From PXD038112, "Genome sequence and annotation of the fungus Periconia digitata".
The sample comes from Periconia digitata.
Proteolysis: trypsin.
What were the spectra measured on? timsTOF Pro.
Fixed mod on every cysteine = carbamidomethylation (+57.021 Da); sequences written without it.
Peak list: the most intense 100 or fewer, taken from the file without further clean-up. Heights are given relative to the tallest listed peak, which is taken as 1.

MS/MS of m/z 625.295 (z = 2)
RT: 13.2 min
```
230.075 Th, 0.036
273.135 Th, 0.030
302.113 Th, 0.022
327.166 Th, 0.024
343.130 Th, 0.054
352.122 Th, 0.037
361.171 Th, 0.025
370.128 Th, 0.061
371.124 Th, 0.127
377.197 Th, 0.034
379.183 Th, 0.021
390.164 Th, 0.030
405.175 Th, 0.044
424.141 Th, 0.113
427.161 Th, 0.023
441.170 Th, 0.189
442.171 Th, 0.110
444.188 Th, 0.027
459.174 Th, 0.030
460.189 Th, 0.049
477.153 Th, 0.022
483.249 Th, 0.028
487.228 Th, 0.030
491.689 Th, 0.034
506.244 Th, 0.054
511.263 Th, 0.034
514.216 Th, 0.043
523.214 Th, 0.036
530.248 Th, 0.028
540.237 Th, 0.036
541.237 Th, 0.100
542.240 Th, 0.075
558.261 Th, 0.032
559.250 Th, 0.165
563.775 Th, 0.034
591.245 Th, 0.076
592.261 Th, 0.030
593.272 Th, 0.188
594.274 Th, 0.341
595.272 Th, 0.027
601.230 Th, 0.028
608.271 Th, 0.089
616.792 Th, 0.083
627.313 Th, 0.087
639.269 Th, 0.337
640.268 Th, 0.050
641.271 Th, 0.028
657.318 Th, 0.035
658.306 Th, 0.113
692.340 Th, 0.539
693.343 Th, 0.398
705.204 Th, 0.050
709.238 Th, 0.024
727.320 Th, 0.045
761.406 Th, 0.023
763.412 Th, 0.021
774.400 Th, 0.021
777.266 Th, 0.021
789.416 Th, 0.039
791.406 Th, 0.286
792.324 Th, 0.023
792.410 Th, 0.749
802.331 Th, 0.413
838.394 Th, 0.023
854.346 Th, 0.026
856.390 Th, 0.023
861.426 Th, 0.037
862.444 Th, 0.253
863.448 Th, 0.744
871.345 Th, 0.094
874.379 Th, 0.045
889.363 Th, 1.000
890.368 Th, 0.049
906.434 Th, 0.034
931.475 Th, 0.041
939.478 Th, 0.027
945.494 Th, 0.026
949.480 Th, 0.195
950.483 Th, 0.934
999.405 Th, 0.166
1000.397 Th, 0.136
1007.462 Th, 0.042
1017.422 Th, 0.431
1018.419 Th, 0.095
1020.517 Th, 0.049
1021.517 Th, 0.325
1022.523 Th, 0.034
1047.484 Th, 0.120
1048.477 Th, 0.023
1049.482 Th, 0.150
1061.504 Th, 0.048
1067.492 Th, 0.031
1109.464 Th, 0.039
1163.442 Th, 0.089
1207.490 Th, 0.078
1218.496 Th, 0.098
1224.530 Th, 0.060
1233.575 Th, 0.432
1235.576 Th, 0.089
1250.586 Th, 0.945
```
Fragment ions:
377.197 → y_3 +ETK
506.244 → y_4 +E
593.272 → y_5 +S
692.340 → y_6 +V
791.406 → y_7 +V
862.444 → y_8 +A
949.480 → y_9 +S
1020.517 → y_10 +A
230.075 → b_2 +DN
459.174 → b_5 +ASA
558.261 → b_6 +V
657.318 → b_7 +V
774.400 → y_7-NH3
931.475 → y_9-H2O
370.128 → b_4-H2O
371.124 → b_4-NH3
441.170 → b_5-H2O
540.237 → b_6-H2O
727.320 → b_8-NH3
616.792 → parent-NH3++
442.171 → b_5-H2O iso1
693.343 → y_6 iso1
Best candidate: DNASAVVSEETK - almost certain
Modified residues: none
Elemental formula: C50H84N14O23
Calculated monoisotopic mass: 1248.5834 Da
Intensity explained: 22%
Cleavages seen: 8 of 11
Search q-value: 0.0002
Source protein: Uncharacterized protein (PDIGIT_LOCUS11551, A0A9W4UKQ1)
Position in protein: 408-419
Protein's organism: Periconia digitata
Measured neutral mass: 1248.575 Da
Residues the ladder does not order: D1-N2, E10-K12